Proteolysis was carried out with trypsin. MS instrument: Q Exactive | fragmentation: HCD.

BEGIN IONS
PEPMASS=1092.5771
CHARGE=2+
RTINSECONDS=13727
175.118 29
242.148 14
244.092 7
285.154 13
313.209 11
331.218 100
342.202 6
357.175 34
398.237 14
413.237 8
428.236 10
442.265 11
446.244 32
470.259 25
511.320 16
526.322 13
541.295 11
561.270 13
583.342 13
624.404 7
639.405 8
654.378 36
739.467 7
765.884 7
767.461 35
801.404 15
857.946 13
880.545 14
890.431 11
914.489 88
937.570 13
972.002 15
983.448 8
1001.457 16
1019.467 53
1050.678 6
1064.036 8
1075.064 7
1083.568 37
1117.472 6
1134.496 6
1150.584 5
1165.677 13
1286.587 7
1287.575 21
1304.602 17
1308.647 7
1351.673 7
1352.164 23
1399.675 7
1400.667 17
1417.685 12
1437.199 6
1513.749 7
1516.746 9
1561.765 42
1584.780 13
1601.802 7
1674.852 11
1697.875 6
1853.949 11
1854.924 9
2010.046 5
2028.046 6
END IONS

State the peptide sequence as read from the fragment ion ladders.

The 2+ precursor ion, m/z 1092.5771, has neutral mass 2183.140 Da.

The y ions, taken from the C-terminus, build up from water plus a proton (19.018):
y1 175.118: +156.100 = R
y2 331.218: +156.100 = R
y3 446.244: +115.026 = D
y4 561.270: +115.026 = D
y 890.431: +329.161 = a gap, not read here
y 1019.467: +129.036 = E
y 1134.496: +115.029 = D
y 1304.602: +170.106 = a gap consistent with A + V, or G + L/I
y 1417.685: +113.083 = L/I
y 1601.802: +184.117 = a gap consistent with A + L/I
Whole peptide (MH+) minus the last y ion: 582.34 = a gap, not read here

Take a proton (1.007) as the start and read the b series from the N-terminus:
b2 242.148: +241.141 = a gap consistent with L/I + Q
b3 357.175: +115.027 = D
b4 470.259: +113.084 = L/I
b5 583.342: +113.083 = L/I
b6 654.378: +71.036 = A
b7 767.461: +113.083 = L/I
b8 880.545: +113.084 = L/I
b9 937.570: +57.025 = G
b11 1165.677: +228.107 = a gap consistent with D + L/I, or E + V, or M + P

Joining the ladders at b 937.570 and y 1134.496: 113.09 = L/I

That gives [241.141]DLLALLGLDE[329.161]DDRR; these steps do not settle the rest. L is written for L/I.

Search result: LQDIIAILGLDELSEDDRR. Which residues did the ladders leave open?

Gap 241.141 -> LQ (241.143)
Gap 329.161 -> LSE (329.159)
The whole peptide comes to 2183.143 Da, against 2183.140 measured.

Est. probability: 99%
Identified fragments: 175.118 [y1], 242.148 [b2], 244.092 [internal-QD], 313.209 [y2-H2O], 331.218 [y2], 342.202 [internal-DII], 357.175 [b3], 413.237 [internal-DIIA], 428.236 [y3-H2O], 442.265 [a4], 446.244 [y3], 470.259 [b4], 561.270 [y4], 583.342 [b5], 654.378 [b6], 739.467 [a7], 765.884 [y13^2], 767.461 [b7], 801.404 [y14^2], 857.946 [y15^2], 880.545 [b8], 890.431 [y7], 914.489 [y16^2], 937.570 [b9], 972.002 [y17^2], 1001.457 [y8-H2O], 1019.467 [y8], 1083.568 [precursor-H2O^2], 1117.472 [y9-NH3], 1134.496 [y9], 1165.677 [b11], 1286.587 [y11-H2O], 1287.575 [y11-NH3], 1304.602 [y11], 1399.675 [y12-H2O], 1400.667 [y12-NH3], 1417.685 [y12], 1513.749 [y13-NH3], 1584.780 [y14-NH3], 1601.802 [y14], 1697.875 [y15-NH3]